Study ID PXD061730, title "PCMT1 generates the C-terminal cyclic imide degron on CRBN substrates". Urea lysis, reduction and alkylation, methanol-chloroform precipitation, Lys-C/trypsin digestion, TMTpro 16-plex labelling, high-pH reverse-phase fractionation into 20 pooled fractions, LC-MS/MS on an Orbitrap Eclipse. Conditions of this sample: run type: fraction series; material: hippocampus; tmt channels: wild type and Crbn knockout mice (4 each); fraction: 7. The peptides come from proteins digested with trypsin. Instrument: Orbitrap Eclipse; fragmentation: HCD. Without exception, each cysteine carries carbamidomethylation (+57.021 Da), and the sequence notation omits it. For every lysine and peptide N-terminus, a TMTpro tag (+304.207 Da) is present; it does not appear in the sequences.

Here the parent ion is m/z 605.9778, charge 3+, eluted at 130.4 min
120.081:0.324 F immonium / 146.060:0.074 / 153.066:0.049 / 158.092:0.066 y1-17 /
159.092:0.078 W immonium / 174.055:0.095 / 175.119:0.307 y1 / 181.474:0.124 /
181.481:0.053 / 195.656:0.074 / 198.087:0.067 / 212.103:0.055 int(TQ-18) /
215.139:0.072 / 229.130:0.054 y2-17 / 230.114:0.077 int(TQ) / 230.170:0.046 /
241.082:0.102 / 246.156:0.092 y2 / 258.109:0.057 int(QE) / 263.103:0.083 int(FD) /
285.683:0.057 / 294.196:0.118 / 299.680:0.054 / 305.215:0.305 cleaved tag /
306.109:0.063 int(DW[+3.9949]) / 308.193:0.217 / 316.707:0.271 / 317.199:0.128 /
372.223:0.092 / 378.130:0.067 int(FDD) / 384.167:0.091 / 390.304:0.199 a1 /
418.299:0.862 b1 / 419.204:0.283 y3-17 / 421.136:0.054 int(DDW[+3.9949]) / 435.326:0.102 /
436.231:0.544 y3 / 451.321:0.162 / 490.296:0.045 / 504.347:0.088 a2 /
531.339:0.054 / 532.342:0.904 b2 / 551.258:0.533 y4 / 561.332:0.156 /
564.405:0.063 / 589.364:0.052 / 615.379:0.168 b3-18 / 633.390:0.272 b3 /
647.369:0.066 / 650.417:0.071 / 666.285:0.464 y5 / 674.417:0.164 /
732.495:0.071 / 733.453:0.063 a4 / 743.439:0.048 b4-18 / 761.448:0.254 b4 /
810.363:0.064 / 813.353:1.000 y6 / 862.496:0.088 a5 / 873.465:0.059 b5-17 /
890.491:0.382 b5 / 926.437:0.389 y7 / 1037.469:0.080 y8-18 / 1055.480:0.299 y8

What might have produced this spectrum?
{"LNTQEIFDDW[+3.9949]AR": 0.90}

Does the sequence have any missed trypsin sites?
Missed sites: 0.